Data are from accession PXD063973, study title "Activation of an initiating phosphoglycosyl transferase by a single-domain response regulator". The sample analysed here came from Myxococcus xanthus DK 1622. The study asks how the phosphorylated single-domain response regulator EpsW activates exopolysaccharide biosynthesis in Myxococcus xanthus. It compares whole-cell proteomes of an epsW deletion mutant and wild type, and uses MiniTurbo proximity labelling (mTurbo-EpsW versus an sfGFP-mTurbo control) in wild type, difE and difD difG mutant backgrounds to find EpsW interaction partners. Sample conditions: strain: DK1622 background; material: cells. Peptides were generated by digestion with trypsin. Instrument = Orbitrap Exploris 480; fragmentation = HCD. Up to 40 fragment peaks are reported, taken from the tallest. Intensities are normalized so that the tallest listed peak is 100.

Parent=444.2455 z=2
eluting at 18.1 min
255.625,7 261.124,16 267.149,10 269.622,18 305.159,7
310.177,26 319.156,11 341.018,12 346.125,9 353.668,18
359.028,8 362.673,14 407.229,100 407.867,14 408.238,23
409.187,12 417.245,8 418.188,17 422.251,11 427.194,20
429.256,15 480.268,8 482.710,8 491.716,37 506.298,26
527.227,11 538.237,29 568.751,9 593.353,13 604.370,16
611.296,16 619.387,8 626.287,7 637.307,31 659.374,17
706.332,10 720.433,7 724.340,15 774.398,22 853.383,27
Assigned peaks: y3 (417.245) | y5 (659.374) | y6 (774.398)
Best hit: LDELIER
Reliability: 90%
PTMs: none | Formula: C38H66N10O14 | Calculated monoisotopic mass: 886.4760 Da | Error: +0.5 ppm | Bond coverage: 3 of 6 | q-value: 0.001 | Protein match: YdhG-like domain-containing protein (MXAN_1684, Q1DBN7) | Location: 101-107 | Neutral mass: 886.476 Da
Probable co-eluting peptide: RHDEVSEEATLVPYK/4 at m/z 443.98, with y2 (310.177) | y3 (407.229) | y4 (506.298) | b4 (538.237) | b5 (637.307) | y6 (720.433) | b6 (724.340) | b7 (853.383)